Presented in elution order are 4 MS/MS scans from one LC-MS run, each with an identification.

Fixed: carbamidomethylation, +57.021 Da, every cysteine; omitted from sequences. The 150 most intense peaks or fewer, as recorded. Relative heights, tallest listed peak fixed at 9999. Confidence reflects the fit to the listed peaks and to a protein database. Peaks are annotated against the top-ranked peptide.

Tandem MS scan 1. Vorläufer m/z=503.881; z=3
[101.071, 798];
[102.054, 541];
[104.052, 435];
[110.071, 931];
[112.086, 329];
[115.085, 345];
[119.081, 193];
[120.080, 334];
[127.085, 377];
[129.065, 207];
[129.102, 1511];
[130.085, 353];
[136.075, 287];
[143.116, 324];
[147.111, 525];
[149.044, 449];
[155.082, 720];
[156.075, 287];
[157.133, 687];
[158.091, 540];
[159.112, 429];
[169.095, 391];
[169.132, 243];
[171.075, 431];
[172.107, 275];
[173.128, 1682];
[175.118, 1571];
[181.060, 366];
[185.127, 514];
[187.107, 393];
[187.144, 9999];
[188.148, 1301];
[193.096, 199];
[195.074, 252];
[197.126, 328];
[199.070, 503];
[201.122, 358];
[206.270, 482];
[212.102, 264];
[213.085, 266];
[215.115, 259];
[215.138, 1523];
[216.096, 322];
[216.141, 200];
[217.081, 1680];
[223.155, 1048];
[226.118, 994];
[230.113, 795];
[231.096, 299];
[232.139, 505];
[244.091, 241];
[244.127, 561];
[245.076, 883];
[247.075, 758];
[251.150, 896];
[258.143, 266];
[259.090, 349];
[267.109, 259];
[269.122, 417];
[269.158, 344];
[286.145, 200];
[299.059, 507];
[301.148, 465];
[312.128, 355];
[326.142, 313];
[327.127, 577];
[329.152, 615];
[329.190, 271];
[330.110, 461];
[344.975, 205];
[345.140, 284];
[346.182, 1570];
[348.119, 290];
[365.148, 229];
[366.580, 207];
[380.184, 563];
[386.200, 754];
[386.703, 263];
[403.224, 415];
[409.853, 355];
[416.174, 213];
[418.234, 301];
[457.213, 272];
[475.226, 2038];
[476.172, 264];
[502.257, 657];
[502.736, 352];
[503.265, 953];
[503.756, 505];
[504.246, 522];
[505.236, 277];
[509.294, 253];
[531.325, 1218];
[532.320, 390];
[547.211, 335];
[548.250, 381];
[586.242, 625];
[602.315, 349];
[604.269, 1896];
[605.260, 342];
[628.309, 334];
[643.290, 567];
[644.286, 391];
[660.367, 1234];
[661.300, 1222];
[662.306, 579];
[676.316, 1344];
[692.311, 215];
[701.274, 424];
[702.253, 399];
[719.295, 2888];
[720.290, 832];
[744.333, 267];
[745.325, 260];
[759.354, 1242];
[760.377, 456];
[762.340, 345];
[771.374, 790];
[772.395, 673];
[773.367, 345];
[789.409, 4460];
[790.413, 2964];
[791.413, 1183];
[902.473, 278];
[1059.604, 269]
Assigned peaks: 175.118 y1+, 232.139 y2+, 346.182 y3+, 475.226 y4+, 604.269 y5+, 719.295 y6+, 247.075 b2+, 348.119 b3+, 476.172 b4+, 547.211 b5+, 158.091 y1-NH3+, 215.115 y2-NH3+, 329.152 y3-NH3+, 457.213 y4-H2O+, 701.274 y6-H2O+, 330.110 b3-H2O+, 216.096 int. AGS, 226.118 int. GSV-H2O, 244.127 int. GSV, 301.148 int. TQA, 327.127 int. DTQ-H2O, 345.140 int. DTQ, 416.174 int. DTQA, 101.071 imm(Q), 102.054 imm(E), 104.052 imm(M), 112.086 imm(R-NH3)
First choice: MDTQAGSVDEENGR picked at isotope +1 (99%)

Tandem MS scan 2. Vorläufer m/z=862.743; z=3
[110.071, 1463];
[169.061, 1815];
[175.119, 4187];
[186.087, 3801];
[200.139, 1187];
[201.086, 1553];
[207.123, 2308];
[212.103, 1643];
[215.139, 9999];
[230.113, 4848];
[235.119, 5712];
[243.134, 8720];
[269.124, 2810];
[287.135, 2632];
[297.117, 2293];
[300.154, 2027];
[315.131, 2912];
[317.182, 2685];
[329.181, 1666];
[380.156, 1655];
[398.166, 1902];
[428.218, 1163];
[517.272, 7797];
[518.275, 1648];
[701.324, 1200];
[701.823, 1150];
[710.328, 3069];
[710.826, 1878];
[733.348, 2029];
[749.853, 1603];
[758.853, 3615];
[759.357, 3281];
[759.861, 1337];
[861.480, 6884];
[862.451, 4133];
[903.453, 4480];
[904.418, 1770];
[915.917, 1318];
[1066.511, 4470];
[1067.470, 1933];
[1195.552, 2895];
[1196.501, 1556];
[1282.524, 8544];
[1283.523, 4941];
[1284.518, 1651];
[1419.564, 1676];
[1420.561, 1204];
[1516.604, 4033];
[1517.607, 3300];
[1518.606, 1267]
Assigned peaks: 175.119 y1+, 517.272 y4+, 733.348 y6+, 903.453 y8+, 1066.511 y9+, 1195.552 y10+, 710.328 y12++, 758.853 y13++, 915.917 y16++, 243.134 b2+, 300.154 b3+, 428.218 b4+, 287.135 y2-NH3+, 701.324 y12-H2O++, 749.853 y13-H2O++, 215.139 a2+, 186.087 int. GQ, 201.086 int. AE, 207.123 int. PH-CO, 212.103 int. NP, 230.113 int. QT, 235.119 int. PH, 297.117 int. EGQ-H2O, 315.131 int. EGQ, 329.181 int. TQV, 110.071 imm(H), 518.275 y4+ iso1, 701.823 y12-H2O++ iso1, 710.826 y12++ iso1, 759.357 y13++ iso1, 759.861 y13++ iso2
First choice: LEGQTQVAENPHSEYGLTDNVER (99%)

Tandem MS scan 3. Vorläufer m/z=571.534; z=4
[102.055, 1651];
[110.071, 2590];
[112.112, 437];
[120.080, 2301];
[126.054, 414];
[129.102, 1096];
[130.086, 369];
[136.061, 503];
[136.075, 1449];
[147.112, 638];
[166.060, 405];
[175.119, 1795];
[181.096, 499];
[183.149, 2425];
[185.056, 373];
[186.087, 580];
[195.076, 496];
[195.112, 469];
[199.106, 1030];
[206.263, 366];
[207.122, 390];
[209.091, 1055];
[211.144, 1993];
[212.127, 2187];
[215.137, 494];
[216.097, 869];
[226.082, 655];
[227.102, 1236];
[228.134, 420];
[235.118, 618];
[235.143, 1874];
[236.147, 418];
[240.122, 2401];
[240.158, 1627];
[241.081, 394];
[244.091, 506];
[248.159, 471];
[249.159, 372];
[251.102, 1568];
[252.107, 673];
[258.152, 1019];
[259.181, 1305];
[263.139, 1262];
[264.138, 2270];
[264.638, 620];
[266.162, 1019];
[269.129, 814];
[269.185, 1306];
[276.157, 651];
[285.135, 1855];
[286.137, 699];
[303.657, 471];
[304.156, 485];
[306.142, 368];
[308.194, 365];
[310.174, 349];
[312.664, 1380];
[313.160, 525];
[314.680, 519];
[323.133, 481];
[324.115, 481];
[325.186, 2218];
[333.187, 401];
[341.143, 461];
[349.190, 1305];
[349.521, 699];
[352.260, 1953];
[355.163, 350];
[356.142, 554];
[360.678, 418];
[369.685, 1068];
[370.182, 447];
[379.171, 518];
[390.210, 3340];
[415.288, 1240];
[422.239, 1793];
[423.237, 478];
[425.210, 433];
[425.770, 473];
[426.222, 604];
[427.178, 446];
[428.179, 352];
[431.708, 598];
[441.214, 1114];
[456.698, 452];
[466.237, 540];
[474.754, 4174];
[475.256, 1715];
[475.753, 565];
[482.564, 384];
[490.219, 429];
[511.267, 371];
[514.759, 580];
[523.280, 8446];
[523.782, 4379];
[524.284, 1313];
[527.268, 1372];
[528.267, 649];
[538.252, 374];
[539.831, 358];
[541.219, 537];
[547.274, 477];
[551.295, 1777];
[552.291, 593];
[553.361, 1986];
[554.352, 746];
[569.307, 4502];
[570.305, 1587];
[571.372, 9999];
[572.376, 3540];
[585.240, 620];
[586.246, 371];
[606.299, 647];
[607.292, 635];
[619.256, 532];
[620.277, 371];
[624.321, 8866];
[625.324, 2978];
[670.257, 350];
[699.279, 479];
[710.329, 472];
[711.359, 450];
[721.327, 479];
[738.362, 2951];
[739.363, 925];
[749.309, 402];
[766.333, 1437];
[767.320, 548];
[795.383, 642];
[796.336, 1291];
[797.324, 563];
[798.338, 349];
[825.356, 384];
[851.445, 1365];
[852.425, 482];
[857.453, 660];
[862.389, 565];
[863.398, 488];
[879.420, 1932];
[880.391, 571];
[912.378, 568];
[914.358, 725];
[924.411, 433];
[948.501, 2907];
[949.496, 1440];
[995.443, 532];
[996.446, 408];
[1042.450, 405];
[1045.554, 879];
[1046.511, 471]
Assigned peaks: 175.119 y1+, 333.187 y3+, 390.210 y4+, 527.268 y5+, 264.138 y5++, 624.321 y6+, 312.664 y6++, 738.362 y7+, 369.685 y7++, 851.445 y8+, 948.501 y9+, 474.754 y9++, 1045.554 y10+, 523.280 y10++, 349.190 y10+++, 607.292 y6-NH3+, 303.657 y6-H2O++, 360.678 y7-H2O++, 466.237 y9-NH3++, 325.186 b5-NH3++, 1046.511 b19-NH3++, 183.149 int. PL-CO, 186.087 int. AN, 195.112 int. PP, 199.106 int. PE-CO, 207.122 int. PH-CO, 209.091 int. PE-H2O, 211.144 int. PL, 216.097 int. GSA, 226.082 int. NE-H2O, 227.102 int. PE, 228.134 int. LN, 235.118 int. PH, 244.091 int. NE, 266.162 int. HK, 285.135 int. FH, 308.194 int. PPL, 323.133 int. NEP-H2O, 341.143 int. NEP, 379.171 int. PHGS, 422.239 int. PPLN, 102.055 imm(E), 110.071 imm(H), 120.080 imm(F), 264.638 y5++ iso1, 286.137 int. FH iso1, 349.521 y10+++ iso1, 475.256 y9++ iso1, 475.753 y9++ iso2, 523.782 y10++ iso1, 524.284 y10++ iso2, 528.267 y5+ iso1, 625.324 y6+ iso1, 739.363 y7+ iso1
First choice: RFHKPEEANEPPLNPHGSAR (90%)

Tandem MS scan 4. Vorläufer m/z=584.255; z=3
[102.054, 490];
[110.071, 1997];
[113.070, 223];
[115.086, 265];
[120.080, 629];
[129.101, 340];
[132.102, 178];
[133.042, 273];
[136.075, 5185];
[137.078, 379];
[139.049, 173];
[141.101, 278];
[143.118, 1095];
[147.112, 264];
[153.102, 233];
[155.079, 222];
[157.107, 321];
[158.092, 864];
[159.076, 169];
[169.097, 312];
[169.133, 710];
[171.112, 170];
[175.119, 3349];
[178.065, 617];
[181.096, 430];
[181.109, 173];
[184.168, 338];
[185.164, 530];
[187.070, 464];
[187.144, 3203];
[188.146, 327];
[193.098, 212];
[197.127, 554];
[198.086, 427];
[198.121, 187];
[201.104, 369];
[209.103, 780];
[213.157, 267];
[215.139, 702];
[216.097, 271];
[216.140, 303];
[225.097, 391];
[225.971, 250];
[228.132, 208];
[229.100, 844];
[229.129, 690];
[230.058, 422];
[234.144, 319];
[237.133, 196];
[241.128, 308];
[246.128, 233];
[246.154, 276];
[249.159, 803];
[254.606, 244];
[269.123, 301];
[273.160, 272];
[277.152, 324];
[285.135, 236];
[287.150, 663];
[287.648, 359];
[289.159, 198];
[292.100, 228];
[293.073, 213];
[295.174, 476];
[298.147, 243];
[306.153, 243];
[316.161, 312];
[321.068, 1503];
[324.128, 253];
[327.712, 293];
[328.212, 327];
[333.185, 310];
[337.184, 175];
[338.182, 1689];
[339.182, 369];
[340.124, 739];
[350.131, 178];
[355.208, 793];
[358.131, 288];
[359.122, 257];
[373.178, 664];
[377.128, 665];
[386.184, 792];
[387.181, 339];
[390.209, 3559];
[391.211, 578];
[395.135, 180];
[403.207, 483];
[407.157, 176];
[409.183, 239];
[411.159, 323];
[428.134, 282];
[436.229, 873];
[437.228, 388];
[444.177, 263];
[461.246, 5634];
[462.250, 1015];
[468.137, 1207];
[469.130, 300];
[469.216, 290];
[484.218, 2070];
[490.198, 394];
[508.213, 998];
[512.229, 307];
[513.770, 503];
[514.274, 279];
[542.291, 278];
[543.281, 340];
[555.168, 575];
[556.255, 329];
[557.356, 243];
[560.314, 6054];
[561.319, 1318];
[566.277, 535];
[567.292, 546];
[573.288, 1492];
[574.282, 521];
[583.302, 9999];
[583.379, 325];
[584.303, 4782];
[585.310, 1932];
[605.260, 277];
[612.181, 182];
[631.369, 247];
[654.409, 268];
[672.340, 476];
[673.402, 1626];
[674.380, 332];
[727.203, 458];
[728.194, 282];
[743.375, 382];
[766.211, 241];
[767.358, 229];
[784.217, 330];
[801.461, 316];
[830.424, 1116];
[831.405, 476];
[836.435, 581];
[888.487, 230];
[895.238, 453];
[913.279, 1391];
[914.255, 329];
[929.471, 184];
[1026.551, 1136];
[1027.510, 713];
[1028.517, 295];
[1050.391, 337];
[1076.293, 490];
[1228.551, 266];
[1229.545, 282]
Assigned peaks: 175.119 y1+, 246.154 y2+, 333.185 y3+, 390.209 y4+, 461.246 y5+, 560.314 y6+, 673.402 y7+, 321.068 b2+, 468.137 b3+, 555.168 b4+, 913.279 b8+, 157.107 y1-H2O+, 158.092 y1-NH3+, 229.129 y2-NH3+, 316.161 y3-NH3+, 373.178 y4-NH3+, 133.042 a1+, 293.073 a2+, 143.118 int. VA-CO, 159.076 int. SA, 171.112 int. VA, 185.164 int. IV-CO, 187.070 int. GE, 198.086 int. AGS-H2O, 213.157 int. IV, 216.097 int. AGS, 228.132 int. VAG, 249.159 int. YI-CO, 277.152 int. YI, 350.131 int. GEY, 377.128 int. CFS-H2O, 395.135 int. CFS, 407.157 int. FSGD, 102.054 imm(E), 120.080 imm(F), 136.075 imm(Y), 137.078 imm(Y) iso1, 391.211 y4+ iso1, 462.250 y5+ iso1, 561.319 y6+ iso1
First choice: CCFSGDGEYIVAGSAR picked at isotope +2 (99%)

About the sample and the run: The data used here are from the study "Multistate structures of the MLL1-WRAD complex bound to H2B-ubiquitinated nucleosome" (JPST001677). Biological source: Homo sapiens. The study models the human MLL1-WRAD methyltransferase complex (MLL1, WDR5, RbBp5, Ash2L, DPY-30) bound to nucleosomes carrying monoubiquitinated histone H2B, combining cryo-electron microscopy with crosslinking mass spectrometry. The crosslinking runs give distance restraints for parts of Ash2L and the DPY30 dimer that were not resolved in earlier structures. Conditions of this sample: material: reconstituted MLL1-WRAD complex bound to H2B-ubiquitinated nucleosome; treatment: BS3 crosslinking. Proteins were subjected to digestion with trypsin. Recorded on LTQ Orbitrap Elite.